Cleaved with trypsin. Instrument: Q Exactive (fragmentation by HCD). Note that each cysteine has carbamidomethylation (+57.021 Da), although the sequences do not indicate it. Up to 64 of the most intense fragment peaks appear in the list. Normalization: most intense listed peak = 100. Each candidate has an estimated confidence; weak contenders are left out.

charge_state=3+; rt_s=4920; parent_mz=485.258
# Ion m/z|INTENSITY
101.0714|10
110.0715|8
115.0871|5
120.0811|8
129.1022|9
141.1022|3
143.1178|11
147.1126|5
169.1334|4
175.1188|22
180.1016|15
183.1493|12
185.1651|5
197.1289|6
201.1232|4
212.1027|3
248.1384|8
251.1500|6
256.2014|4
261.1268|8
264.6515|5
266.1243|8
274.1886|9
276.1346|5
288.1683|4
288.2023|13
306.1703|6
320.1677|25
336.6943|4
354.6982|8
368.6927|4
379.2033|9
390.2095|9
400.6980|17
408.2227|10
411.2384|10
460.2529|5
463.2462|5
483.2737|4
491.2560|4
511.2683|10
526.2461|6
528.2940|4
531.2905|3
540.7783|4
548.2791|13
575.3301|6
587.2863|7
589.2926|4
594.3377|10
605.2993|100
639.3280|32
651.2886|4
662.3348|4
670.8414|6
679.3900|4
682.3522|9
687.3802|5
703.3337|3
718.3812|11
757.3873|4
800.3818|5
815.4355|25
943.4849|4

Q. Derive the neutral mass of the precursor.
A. It is 1452.752 Da, since (m/z − 1.00728) × 3 gives that value.

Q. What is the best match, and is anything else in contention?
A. IM(+15.99)IHQPLGGTSQR
Estimated confidence: 99%
Also possible: none found

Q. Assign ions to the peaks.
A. 101.0714 is Imm-Q | 110.0715 is Imm-H | 175.1188 is y1 | 197.1289 is b2-CH4SO | 251.1500 is internal IH | 261.1268 is b2 | 266.1243 is internal HQ | 320.1677 is b5^2+ | 368.6927 is b6^2+ | 390.2095 is y3 | 408.2227 is y8^2+ | 463.2462 is y9-H2O^2+ | 483.2737 is a4 | 491.2560 is y4 | 511.2683 is b4 | 526.2461 is internal M(+15.99)IHQ | 540.7783 is y10^2+ | 548.2791 is y5 | 575.3301 is b5-CH4SO | 587.2863 is y6-H2O | 605.2993 is y6 | 639.3280 is b5 | 670.8414 is y12^2+ | 718.3812 is y7 | 815.4355 is y8 | 943.4849 is y9

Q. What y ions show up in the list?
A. y1, y3, y4, y5, y6, y7, y8, y9, y10 and y12.

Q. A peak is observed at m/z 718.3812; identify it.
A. mz=718.3812; ion=y7; description=the last 7 residues (LGGTSQR), charge 1+

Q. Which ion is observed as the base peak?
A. At m/z 605.2993 the ion is y6, which denotes the last 6 residues (GGTSQR), charge 1+.

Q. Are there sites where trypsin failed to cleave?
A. Zero.